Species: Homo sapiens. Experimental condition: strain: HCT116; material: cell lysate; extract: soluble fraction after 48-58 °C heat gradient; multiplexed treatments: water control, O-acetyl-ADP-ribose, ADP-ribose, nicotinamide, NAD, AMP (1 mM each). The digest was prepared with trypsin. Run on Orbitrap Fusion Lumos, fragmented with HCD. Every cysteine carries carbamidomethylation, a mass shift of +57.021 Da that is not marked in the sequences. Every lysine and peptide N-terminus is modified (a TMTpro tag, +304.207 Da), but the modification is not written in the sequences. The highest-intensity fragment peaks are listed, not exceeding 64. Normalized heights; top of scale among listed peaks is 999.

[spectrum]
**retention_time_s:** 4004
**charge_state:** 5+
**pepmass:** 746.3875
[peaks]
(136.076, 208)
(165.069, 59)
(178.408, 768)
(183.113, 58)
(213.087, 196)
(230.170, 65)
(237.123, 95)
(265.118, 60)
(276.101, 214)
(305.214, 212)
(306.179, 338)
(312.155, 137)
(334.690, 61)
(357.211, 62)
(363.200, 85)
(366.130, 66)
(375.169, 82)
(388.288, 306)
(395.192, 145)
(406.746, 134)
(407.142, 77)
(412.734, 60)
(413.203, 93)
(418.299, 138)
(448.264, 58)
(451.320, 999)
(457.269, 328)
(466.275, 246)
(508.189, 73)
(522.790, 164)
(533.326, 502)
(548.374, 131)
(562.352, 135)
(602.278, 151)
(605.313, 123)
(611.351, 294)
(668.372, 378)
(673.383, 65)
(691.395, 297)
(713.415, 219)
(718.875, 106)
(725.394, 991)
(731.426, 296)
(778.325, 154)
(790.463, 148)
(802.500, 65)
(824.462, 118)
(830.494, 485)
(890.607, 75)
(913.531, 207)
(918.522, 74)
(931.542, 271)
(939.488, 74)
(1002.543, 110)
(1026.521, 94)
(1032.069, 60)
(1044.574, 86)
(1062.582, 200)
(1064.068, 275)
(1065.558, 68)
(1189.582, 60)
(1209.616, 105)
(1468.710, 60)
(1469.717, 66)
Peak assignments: 451.320 = y1, 611.351 = y2, 306.179 = y2(2+), 668.372 = y3, 334.690 = y3(2+), 725.394 = y4, 363.200 = y4(2+), 824.462 = y5, 412.734 = y5(2+), 939.488 = y6, 1026.521 = y7, 1189.582 = y8, 418.299 = b1, 533.326 = b2, 731.426 = b4, 830.494 = b5, 931.542 = b6, 1062.582 = b7, 1209.616 = b8, 1064.068 = b13(2+), 713.415 = b4-H2O, 913.531 = b6-H2O, 1044.574 = b7-H2O, 802.500 = a5, 213.087 = internal DP, 237.123 = internal TY-CO, 265.118 = internal TY, 276.101 = internal M[Oxidation]Q, 312.155 = internal PDV, 366.130 = internal YSD, 375.169 = internal M[Oxidation]QV, 407.142 = internal MM[Oxidation]Q, 413.203 = internal DPTV, 508.189 = internal TMM[Oxidation]Q, 562.352 = internal EK, 673.383 = internal EEK-H2O, 691.395 = internal EEK, 790.463 = internal VEEK, 136.076 = immonium Y, 305.214 = tag ion
Peptide candidates:
* IDPTVTMM[Oxidation]QVEEKPDVTYSDVGGCK, probability 99%
Modified residues: oxidation on M8
Calculated mass: 3726.8976 Da
Error: +0.9 ppm
Backbone bonds with an ion: 16 of 24
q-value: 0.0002
Taxon: Homo sapiens
Order not fixed by the main ion series: P3-T4, Q9-K13, P14-T17